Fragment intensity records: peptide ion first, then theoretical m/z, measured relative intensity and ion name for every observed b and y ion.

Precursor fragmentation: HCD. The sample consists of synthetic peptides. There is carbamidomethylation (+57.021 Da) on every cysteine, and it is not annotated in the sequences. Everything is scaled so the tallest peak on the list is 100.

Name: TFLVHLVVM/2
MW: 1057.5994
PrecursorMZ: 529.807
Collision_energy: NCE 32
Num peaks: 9
150.058 100 y1
249.123 78 b2
356.213 21 b6^2+
362.207 23 b3
598.335 58 b5
697.407 12 y6
711.419 97 b6
810.491 91 y7
909.556 15 b8

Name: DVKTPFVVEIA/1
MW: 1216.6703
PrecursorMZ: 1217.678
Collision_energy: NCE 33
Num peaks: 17
203.139 6 y2
215.103 6 b2
332.182 3 y3
343.198 28 b3
431.250 5 y4
444.245 100 b4
530.318 3 y5
541.298 9 b5
688.366 17 b6
774.440 48 y7
787.435 34 b7
875.487 8 y8
886.503 28 b8
1003.582 8 y9
1015.546 30 b9
1102.651 4 y10
1128.630 17 b10

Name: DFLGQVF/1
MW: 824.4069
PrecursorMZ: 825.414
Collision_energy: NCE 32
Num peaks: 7
166.086 13 y1
263.103 100 b2
265.155 28 y2
376.187 69 b3
433.208 39 b4
450.235 28 y4
561.267 16 b5